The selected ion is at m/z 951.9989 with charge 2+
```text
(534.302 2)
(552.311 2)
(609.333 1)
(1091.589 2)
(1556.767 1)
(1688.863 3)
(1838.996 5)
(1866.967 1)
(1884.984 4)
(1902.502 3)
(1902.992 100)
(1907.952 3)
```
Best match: LTHSLGGGTGSGM[+15.9949]GTLLISK
P(correct): 0.60
Competing matches: something else [0.40]
Observed mass: 1901.983 Da
Ion assignments:
1688.863  y18
552.311  b5
609.333  b6
1556.767  b17
534.302  b5-H2O
1902.992  p

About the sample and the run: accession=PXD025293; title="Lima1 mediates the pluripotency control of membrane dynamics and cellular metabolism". Source organism: Mus musculus. Sample conditions: treatment: proximity-dependent biotinylation of Lima1 interactors; extract: anti-biotin antibody enrichment of biotinylated peptides. Protease used: trypsin. Recorded on timsTOF Pro. Fragment m/z values are singly charged equivalents where a charge could be assigned, and as recorded otherwise.